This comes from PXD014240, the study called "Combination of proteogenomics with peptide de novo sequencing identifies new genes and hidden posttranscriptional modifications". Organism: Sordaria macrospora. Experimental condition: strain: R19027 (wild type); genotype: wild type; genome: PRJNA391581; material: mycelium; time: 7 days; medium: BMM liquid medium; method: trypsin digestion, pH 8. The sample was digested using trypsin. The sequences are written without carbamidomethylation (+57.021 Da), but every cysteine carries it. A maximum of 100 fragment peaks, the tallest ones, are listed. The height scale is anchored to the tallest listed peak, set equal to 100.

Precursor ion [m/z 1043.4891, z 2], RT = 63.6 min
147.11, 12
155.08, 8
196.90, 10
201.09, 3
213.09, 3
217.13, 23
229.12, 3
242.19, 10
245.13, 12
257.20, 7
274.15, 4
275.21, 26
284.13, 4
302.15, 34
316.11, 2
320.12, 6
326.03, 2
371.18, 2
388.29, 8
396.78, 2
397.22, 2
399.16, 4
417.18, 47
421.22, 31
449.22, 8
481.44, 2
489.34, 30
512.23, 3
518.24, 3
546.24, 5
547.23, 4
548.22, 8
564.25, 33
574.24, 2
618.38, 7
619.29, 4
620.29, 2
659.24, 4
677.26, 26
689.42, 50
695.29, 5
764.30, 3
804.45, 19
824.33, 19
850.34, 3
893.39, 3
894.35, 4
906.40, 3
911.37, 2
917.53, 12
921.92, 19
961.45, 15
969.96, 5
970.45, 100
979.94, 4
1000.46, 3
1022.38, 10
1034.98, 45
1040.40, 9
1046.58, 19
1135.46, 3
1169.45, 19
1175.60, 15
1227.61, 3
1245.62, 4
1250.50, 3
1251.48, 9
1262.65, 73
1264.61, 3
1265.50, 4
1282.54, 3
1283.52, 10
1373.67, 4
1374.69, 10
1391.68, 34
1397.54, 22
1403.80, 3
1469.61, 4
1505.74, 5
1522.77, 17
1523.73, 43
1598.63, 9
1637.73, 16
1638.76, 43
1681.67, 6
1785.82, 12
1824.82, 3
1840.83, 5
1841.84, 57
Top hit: FPGFDMESEELDAETLKK, probability 99%
Modifications: none
Chemical formula: C92H140N20O33S
Calculated monoisotopic mass: 2084.9612 Da
Precursor error: +1.2 ppm
Backbone bonds with an ion: 17 of 17
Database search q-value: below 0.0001
From protein: Large ribosomal subunit protein uL18 C-terminal eukaryotes domain-containing protein (SMACR_05557, A0A8S8ZYM3)
Residues: 18-35
Species: Sordaria macrospora
Residues whose order the peaks leave open: none
Explained peaks:
147.11,y1
155.08,internal-PG
201.09,internal-AE
217.13,a2
229.12,internal-LD
242.19,internal-LK
245.13,b2
257.20,y2-H2O
274.15,a3
275.21,y2
302.15,b3
316.11,internal-DAE
320.12,internal-GFD
388.29,y3
417.18,internal-PGFD
421.22,a4
449.22,b4
489.34,y4
546.24,b5-H2O
548.22,internal-PGFDM
564.25,b5
618.38,y5
677.26,internal-PGFDME
689.42,y6
695.29,b6
804.45,y7
824.33,b7
911.37,b8
917.53,y8
961.45,y17-NH3^2
969.96,y17^2
1022.38,b9-H2O
1034.98,precursor-NH3^2
1040.40,b9
1046.58,y9
1169.45,b10
1175.60,y10
1245.62,y11-NH3
1262.65,y11
1282.54,b11
1373.67,y12-H2O
1391.68,y12
1397.54,b12
1637.73,y14
1824.82,y16-NH3
1841.84,y16